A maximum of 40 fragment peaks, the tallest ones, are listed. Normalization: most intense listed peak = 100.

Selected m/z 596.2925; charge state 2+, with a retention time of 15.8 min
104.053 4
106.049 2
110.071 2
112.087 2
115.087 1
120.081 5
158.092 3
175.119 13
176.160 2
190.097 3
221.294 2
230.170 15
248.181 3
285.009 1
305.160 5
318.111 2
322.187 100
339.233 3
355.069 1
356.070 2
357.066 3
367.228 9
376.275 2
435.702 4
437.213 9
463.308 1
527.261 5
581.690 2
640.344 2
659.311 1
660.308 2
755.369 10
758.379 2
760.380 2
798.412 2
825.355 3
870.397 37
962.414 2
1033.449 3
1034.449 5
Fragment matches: y1 175.119 | y2 322.187 | y3 437.213 | y6 825.355 | b1 367.228 | b2 527.261 | b3 640.344 | b4 755.369 | b5 870.397 | b5++ 435.702 | y1-NH3 158.092 | y2-NH3 305.160 | a1 339.233 | Imm-H 110.071 | Imm-R-NH3 112.087 | Imm-F 120.081 | intact tag 230.170
Candidates, best first:
1. [TMT6plex]-HC[Carbamidomethyl]IDDFR, 0.99
Modified residues: a TMT 6/10/11-plex tag on the N-terminus and carbamidomethylation on C2
Calculated monoisotopic mass: 1190.5705 Da
Precursor error: -0.1 ppm
Bonds covered: 6 of 6
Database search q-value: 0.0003
Order not shown by the fragments: none

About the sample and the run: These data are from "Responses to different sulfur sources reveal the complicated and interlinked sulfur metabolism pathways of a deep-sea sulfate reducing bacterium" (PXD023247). The specimen is from Oceanidesulfovibrio marinus. Conditions of this sample: run type: fraction series; strain: CS1; material: cells. The digest was prepared with trypsin. Spectra were recorded on Q Exactive Plus using HCD fragmentation.